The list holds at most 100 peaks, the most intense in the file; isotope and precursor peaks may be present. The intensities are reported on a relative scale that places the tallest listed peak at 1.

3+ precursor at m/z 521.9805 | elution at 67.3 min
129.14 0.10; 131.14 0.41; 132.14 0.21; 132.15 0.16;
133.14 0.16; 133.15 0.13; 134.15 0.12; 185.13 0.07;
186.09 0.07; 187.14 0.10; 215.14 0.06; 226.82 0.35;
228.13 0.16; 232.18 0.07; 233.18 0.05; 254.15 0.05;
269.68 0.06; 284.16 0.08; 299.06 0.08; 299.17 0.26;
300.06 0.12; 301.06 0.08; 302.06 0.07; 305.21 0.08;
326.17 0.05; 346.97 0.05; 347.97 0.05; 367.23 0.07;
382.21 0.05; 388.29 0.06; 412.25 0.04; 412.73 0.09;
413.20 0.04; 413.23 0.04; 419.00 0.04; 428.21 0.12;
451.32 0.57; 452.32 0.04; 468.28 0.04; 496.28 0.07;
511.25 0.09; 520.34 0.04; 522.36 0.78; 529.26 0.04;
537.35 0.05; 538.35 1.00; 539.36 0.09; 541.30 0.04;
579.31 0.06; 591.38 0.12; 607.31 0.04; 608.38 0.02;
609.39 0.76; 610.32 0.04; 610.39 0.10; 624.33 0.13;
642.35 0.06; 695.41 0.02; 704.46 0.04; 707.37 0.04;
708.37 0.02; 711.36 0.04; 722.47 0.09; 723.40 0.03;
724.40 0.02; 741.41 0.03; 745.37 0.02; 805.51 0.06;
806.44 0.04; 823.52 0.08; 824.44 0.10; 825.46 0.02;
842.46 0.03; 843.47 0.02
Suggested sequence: INALETVTIASK[+304.2071] 0.99
Modifications: a TMTpro tag on K12 | Formula: C63[13C]7H123N15[15N]2O22 | Monoisotopic mass: 1562.9204 Da | Precursor error: -0.5 ppm | Share of listed intensity explained: 66% | Bonds covered: 10 of 11 | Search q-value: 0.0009
Peak assignments: 129.14 = reporter | 131.14 = reporter | 132.14 = reporter | 132.15 = reporter | 133.14 = reporter | 133.15 = reporter | 134.15 = reporter | 185.13 = internal-AL | 186.09 = internal-NA | 187.14 = internal-TI-CO | 215.14 = internal-TI | 228.13 = b2 | 269.68 = y2++ | 299.17 = b3 | 305.21 = tag ion | 412.25 = b4 | 428.21 = internal-NALE | 451.32 = y1 | 452.32 = y1 isotope | 520.34 = y2-H2O | 538.35 = y2 | 539.36 = y2 isotope | 541.30 = b5 | 591.38 = y3-H2O | 609.39 = y3 | 610.39 = y3 isotope | 624.33 = b6-H2O | 642.35 = b6 | 704.46 = y4-H2O | 722.47 = y4 | 723.40 = b7-H2O | 724.40 = b7-H2O isotope | 741.41 = b7 | 805.51 = y5-H2O | 823.52 = y5 | 824.44 = b8-H2O | 842.46 = b8 | 843.47 = b8 isotope

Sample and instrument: Digestion: trypsin. MS/MS acquired on Orbitrap Fusion Lumos.